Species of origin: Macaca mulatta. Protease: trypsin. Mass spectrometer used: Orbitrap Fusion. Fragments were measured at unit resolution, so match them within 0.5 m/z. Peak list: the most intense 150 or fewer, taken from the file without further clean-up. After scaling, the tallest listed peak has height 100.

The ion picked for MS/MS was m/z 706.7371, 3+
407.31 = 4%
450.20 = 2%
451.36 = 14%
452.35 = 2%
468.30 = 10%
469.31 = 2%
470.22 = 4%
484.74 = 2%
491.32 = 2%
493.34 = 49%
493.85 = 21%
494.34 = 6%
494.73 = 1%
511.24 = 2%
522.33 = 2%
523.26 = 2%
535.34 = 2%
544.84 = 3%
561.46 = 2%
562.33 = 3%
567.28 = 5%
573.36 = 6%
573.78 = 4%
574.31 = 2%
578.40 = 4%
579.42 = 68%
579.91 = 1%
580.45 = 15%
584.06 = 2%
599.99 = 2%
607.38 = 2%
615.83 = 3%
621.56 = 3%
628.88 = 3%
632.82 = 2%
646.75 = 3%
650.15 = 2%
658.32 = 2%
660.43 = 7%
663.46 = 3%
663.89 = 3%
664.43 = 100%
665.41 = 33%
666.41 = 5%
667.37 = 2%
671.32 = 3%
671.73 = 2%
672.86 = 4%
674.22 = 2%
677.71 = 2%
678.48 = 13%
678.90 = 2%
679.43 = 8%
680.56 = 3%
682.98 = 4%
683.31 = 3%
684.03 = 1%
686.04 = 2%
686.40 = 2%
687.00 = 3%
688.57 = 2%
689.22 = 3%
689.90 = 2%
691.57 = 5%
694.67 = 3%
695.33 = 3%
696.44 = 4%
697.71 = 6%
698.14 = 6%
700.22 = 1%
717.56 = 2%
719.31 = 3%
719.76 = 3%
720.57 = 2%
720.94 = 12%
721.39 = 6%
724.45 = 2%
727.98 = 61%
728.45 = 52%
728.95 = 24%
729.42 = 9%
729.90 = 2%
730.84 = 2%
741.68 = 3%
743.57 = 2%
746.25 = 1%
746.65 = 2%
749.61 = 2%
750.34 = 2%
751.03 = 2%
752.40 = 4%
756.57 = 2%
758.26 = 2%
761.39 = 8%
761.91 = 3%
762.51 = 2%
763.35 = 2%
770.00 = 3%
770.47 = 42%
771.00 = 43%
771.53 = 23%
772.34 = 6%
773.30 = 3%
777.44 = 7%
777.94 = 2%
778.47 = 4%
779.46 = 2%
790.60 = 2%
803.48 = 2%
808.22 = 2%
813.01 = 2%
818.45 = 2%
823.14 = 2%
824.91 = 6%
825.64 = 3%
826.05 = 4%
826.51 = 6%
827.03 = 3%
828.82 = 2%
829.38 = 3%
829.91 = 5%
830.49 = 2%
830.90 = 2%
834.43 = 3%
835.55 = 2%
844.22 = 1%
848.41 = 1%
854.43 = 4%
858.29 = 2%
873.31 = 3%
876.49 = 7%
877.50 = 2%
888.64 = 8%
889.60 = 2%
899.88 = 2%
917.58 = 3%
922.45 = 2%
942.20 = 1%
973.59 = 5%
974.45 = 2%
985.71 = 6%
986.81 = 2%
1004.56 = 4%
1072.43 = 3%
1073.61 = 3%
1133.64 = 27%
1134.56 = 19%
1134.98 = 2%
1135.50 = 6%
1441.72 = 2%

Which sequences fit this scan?
1. [TMTpro]-YPVPPDC[Carbamidomethyl]PPLVQK[TMTpro] | firm

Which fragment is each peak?
451.36 is y1 +K[TMTpro] | 579.42 is y2 +Q | 678.48 is y3 +V | 888.64 is y5 +PL | 985.71 is y6 +P | 493.34 is y6^2+ | 573.36 is y7^2+ +C[Carbamidomethyl] | 727.98 is y10^2+ +PPD | 777.44 is y11^2+ +V | 468.30 is b1 +[TMTpro]-Y | 761.39 is b4 +PVP | 973.59 is b6 +PD | 1133.64 is b7 +C[Carbamidomethyl] | 720.94 is b10^2+ +PPL | 770.47 is b11^2+ +V | 660.43 is y3-18 | 664.43 is b3 or b9^2+ | 452.35 is y1 isotope | 469.31 is b1 isotope | 889.60 is y5 isotope | 974.45 is b6 isotope | 986.81 is y6 isotope | 1134.56 is b7 isotope

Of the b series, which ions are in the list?
b1, b4, b6, b7, b10 and b11.